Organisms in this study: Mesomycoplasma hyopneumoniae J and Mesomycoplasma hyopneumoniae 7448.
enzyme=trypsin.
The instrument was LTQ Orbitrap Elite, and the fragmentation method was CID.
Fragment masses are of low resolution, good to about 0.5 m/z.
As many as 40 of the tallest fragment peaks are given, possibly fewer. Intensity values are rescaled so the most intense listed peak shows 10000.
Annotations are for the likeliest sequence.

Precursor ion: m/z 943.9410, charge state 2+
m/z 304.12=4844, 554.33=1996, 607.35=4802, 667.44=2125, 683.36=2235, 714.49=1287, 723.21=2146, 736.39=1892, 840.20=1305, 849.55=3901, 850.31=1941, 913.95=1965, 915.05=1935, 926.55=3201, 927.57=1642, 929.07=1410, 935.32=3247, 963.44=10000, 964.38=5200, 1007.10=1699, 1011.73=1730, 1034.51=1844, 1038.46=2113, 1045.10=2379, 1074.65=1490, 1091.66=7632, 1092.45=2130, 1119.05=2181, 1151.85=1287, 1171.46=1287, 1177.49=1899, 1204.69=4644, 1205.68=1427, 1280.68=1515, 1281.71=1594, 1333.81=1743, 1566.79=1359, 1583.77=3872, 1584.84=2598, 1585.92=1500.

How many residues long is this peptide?
It contains 16 residues.

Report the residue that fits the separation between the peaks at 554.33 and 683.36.
They sit 129.03 apart, and that matches glutamate (E) (residue mass 129.04).

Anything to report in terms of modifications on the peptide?
Yes - cyclisation to pyroglutamate on the N-terminus.

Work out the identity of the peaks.
304.12: y2 | 607.35: y5 | 736.39: y6 | 849.55: y7 | 963.44: y8 | 1091.66: y9 | 1204.69: y10 | 1333.81: y11 | 667.44: y11++ | 840.20: y14++ | 554.33: b5 | 683.36: b6 | 1038.46: b9 | 1280.68: b11 | 1583.77: b14 | 1074.65: y9-NH3 | 1566.79: b14-NH3 | 935.32: p-H2O++ | 964.38: y8 isotope | 1205.68: y10 isotope | 1584.84: b14 isotope

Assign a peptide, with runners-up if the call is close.
[Gln->pyro-Glu]-QPSEEELKNLESTDER - near certain

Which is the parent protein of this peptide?
Putative 5'-nucleotidase (MHJ_0631, Q4A957, Mesomycoplasma hyopneumoniae), residues 245 to 260.

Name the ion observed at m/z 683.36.
The peak at m/z 683.36 is b6: the first 6 residues (QPSEEE), charge 1+.